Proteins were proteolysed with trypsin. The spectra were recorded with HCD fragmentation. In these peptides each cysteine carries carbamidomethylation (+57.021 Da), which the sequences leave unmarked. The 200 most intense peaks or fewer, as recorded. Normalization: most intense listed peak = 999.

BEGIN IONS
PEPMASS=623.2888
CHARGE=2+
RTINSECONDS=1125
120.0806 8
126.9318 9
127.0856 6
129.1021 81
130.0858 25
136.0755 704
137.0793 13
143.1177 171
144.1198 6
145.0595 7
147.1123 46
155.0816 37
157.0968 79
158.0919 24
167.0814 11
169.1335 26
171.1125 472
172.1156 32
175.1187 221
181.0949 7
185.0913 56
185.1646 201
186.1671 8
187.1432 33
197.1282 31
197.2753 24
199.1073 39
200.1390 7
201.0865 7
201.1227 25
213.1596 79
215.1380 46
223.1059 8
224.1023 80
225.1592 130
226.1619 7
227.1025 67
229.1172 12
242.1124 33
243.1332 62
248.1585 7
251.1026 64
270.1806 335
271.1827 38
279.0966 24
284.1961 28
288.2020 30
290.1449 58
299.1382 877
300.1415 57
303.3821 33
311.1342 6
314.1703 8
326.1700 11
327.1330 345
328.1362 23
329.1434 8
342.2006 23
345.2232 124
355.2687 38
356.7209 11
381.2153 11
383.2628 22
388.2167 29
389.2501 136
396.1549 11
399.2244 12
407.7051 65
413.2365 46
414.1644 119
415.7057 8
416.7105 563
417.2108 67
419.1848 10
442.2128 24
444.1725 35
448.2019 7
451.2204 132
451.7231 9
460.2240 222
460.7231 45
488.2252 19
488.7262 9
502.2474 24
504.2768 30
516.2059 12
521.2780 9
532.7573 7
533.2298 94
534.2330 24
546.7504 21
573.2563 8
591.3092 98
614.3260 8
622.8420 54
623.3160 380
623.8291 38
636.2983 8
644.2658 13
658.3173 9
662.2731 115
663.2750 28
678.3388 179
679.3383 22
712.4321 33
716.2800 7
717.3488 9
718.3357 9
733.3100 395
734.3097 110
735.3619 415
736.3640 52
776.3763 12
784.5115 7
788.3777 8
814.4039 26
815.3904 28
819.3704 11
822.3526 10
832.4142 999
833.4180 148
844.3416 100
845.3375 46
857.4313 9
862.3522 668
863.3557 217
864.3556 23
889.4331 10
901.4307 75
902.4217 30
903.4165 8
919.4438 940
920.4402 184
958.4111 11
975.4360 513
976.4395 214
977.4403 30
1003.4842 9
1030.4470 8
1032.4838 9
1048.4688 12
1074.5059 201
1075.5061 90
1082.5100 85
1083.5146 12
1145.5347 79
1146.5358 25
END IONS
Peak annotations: 127.0856 = PG-CO internal; 136.0755 = Imm-Y; 137.0793 = Imm-Y isotope; 145.0595 = GS internal; 155.0816 = PG internal; 157.0968 = SP-CO internal; 158.0919 = y1-NH3; 167.0814 = SP-H2O internal; 175.1187 = y1; 185.0913 = SP internal; 187.1432 = TL-CO internal; 197.1282 = TL-H2O internal; 215.1380 = TL internal; 223.1059 = YS-CO internal; 224.1023 = SPG-H2O internal; 242.1124 = SPG internal; 251.1026 = YS internal; 288.2020 = y2; 299.1382 = a2; 300.1415 = a2 isotope; 327.1330 = b2; 328.1362 = b2 isotope; 329.1434 = SPGS internal; 389.2501 = y3; 396.1549 = b3-H2O; 407.7051 = y8-H2O++; 414.1644 = b3; 416.7105 = y8++; 417.2108 = y8++ isotope; 444.1725 = PGSSD internal; 451.2204 = y9-H2O++; 451.7231 = y9-H2O++ isotope; 460.2240 = y9++; 460.7231 = y9++ isotope; 504.2768 = y4; 532.7573 = y10-H2O++; 591.3092 = y5; 678.3388 = y6; 679.3383 = y6 isotope; 717.3488 = y7-H2O; 718.3357 = y7-NH3; 735.3619 = y7; 736.3640 = y7 isotope; 814.4039 = y8-H2O; 815.3904 = y8-NH3; 832.4142 = y8; 833.4180 = y8 isotope; 901.4307 = y9-H2O; 902.4217 = y9-NH3; 919.4438 = y9; 920.4402 = y9 isotope; 1082.5100 = y10; 1083.5146 = y10 isotope
Proposed sequence: YYSPGSSDTLR
Assignment confidence: almost certain, 99%
Modified residues: none | Chemical formula: C54H80N14O20 | Calculated mass: 1244.5673 Da | Share of listed intensity explained: 55% | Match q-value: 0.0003 | Precursor neutral mass: 1244.563 Da
Probably co-isolated: VAVIEAENEDR, charge 2, m/z 622.81; its peaks: 171.1125 = b2; 270.1806 = b3; 290.1449 = y2; 383.2628 = b4; 419.1848 = y3; 533.2298 = y4; 662.2731 = y5; 733.3100 = y6; 862.3522 = y7; 975.4360 = y8; 1074.5059 = y9; 1145.5347 = y10